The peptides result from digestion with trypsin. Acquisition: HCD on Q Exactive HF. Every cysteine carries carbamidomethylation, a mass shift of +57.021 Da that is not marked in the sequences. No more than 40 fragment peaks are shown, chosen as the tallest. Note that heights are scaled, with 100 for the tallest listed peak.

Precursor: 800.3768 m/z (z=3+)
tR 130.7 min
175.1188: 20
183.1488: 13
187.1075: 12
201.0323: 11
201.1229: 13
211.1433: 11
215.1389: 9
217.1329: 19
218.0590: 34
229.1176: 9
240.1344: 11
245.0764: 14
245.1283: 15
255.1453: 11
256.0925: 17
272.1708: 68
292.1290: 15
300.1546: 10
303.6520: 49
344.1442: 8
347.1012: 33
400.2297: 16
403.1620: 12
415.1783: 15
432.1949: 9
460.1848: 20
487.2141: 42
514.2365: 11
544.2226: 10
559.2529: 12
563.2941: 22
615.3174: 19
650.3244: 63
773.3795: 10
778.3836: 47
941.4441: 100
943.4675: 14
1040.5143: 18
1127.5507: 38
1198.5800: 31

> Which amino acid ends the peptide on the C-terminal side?
Arginine, i.e. R.

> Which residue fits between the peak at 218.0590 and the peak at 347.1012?
Measured gap 129.0422 versus residue mass 129.0426: a match to glutamate (E).

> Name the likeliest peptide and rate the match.
GCELVDLADEVASVYQSYQPR (prob. 99%)

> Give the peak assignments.
175.1188 → y1+
187.1075 → int. SV
201.1229 → int. DL-CO
218.0590 → b2+
229.1176 → int. DL
245.0764 → int. DE
255.1453 → y2-NH3+
272.1708 → y2+
292.1290 → int. YQ
300.1546 → int. DLA
344.1442 → int. DEV
347.1012 → b3+
400.2297 → y3+
403.1620 → int. CEL
415.1783 → int. DLAD
460.1848 → b4+
559.2529 → b5+
563.2941 → y4+
650.3244 → y5+
778.3836 → y6+
941.4441 → y7+
1040.5143 → y8+
1127.5507 → y9+
1198.5800 → y10+